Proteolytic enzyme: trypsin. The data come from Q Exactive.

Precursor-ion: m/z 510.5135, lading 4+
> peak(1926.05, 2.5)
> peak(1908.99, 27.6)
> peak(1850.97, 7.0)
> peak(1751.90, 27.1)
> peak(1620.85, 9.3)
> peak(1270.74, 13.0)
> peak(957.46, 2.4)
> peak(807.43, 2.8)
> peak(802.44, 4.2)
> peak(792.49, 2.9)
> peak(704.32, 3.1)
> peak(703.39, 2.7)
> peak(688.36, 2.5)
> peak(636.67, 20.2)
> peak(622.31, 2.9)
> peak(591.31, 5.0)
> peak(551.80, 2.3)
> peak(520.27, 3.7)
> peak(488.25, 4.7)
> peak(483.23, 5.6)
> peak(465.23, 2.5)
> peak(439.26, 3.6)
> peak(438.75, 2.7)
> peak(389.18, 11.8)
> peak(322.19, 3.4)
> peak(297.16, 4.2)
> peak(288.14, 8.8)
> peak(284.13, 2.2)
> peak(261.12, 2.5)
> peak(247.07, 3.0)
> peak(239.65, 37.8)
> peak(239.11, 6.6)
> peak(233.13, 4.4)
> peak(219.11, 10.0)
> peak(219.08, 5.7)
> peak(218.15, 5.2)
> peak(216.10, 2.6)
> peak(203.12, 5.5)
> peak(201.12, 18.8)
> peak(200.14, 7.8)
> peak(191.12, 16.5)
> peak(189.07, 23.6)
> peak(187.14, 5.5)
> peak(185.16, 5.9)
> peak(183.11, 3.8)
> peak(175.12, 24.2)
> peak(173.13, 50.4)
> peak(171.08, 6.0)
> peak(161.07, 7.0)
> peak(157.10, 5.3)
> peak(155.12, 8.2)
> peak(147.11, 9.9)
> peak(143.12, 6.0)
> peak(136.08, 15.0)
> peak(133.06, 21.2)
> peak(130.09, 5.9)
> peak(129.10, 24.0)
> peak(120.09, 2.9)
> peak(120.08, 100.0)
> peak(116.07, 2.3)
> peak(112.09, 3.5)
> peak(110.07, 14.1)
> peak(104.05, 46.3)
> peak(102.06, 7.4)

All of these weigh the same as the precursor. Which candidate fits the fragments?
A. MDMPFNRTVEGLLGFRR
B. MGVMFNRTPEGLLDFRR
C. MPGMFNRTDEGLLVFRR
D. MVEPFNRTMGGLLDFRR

The answer is B, MGVMFNRTPEGLLDFRR.

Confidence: firm, 99%
Peaks accounted for: immonium E 102.06 | immonium M 104.05 | immonium R-NH3 112.09 | immonium F 120.08 | int GV-CO 129.10 | int GV 157.10 | a2 161.07 | y1 175.12 | b2 189.07 | y3++ 239.65 | int PEG 284.13 | b3 288.14 | y4++ 297.16 | y7++ 438.75 | y9++ 551.80 | b16+++ 622.31 | y16+++ 636.67 | y6-NH3 802.44 | y13 1620.85 | y14 1751.90 | y15 1850.97